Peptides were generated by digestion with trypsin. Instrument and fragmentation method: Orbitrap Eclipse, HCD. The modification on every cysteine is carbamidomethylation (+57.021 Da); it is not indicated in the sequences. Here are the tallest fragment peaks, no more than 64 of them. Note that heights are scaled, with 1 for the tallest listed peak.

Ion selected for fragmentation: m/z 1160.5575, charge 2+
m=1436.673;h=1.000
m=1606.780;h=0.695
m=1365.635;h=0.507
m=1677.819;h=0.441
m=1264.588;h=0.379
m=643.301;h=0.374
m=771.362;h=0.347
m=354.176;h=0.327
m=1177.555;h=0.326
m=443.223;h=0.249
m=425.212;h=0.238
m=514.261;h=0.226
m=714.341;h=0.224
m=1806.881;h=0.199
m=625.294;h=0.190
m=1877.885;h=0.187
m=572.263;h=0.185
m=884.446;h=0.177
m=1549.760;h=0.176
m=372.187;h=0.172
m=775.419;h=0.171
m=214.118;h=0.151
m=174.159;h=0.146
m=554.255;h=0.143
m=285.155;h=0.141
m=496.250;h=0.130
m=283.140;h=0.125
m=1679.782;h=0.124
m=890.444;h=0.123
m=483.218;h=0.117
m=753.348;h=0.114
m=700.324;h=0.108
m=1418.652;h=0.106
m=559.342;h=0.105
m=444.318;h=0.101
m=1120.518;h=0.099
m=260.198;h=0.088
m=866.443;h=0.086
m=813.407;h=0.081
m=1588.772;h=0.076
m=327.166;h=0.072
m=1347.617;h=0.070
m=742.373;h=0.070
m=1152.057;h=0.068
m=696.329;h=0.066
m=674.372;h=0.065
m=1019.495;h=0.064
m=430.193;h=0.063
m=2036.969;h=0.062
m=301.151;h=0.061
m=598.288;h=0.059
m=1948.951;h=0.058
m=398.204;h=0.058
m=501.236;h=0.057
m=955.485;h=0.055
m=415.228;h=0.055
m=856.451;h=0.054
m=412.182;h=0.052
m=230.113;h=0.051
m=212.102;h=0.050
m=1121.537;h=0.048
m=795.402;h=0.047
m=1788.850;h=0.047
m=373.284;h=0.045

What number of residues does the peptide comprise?
It contains 25 residues.

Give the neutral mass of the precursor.
2319.100 Da, obtained as 2 × (m/z − 1.00728).

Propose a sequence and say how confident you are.
1. AAAASAAEAGIATSGTEDTDDALLK 99%

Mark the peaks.
mz,ion
212.10,int AAS-H2O
214.12,b3
230.11,int AAS
260.20,y2
285.16,b4
301.15,int AAAS
354.18,b5-H2O
372.19,b5
373.28,y3
415.23,a6
425.21,b6-H2O
443.22,b6
444.32,y4
496.25,b7-H2O
514.26,b7
559.34,y5
625.29,b8-H2O
643.30,b8
674.37,y6
696.33,b9-H2O
714.34,b9
753.35,b10-H2O
771.36,b10
775.42,y7
856.45,a11
866.44,b11-H2O
884.45,b11
890.44,y8
955.49,b12
1019.50,y9
1177.56,y11
1264.59,y12
1347.62,y13-H2O
1365.64,y13
1418.65,y14-H2O
1436.67,y14
1549.76,y15
1588.77,y16-H2O
1606.78,y16
1677.82,y17
1788.85,y18-H2O
1877.89,y19

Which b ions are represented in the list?
b3, b4, b5, b6, b7, b8, b9, b10, b11 and b12.

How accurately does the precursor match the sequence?
The theoretical m/z is 1160.5612, which gives an error of -3.2 ppm.

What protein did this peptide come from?
26S proteasome non-ATPase regulatory subunit 4 (H671_1g1430, A0A2Z6LBQ0), residues 812 to 836 (not unique: other genes encoding it, 1).